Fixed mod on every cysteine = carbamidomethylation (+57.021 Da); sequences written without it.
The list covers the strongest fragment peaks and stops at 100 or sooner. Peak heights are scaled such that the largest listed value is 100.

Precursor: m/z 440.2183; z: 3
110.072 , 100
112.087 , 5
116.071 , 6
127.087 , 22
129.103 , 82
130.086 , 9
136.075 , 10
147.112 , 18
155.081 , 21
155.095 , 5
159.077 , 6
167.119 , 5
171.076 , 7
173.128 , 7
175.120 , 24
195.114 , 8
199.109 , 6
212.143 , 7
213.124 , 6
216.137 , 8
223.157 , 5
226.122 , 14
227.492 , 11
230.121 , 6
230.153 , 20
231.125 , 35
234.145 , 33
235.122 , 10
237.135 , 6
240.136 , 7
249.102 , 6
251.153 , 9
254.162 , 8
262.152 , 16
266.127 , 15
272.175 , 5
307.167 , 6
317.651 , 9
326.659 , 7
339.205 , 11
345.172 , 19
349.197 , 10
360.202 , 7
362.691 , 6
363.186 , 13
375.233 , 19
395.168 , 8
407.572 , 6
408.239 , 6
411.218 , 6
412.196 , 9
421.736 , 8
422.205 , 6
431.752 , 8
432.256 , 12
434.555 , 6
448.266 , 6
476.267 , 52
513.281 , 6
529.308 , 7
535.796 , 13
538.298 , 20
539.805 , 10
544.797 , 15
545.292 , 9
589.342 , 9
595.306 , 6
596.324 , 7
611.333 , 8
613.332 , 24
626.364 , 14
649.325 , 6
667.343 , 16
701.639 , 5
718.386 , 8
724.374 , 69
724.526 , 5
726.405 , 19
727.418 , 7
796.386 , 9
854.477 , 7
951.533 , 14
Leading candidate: HQEKEEYISR
P(correct): 99%
Molecular formula: C56H87N17O20
Calculated mass: 1317.6313 Da
Precursor error: +1.3 ppm
Explained intensity: 24%
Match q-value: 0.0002
Residues whose order the peaks leave open: H1-Q2
Assigned peaks: [(110.072, "Imm-H"), (112.087, "Imm-R-NH3"), (136.075, "Imm-Y"), (175.120, "y1"), (249.102, "b2-NH3"), (262.152, "y2"), (266.127, "b2"), (317.651, "b5-H2O²⁺"), (326.659, "b5²⁺"), (375.233, "y3"), (395.168, "b3"), (538.298, "y4"), (649.325, "y5-H2O"), (667.343, "y5"), (796.386, "y6")]

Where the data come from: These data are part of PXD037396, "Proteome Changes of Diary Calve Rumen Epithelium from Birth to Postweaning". Organism of origin: Bos taurus. Experimental condition: strain: Holstein; material: rumen epithelium. Digestion: trypsin. MS instrument: Q Exactive HF | fragmentation: HCD.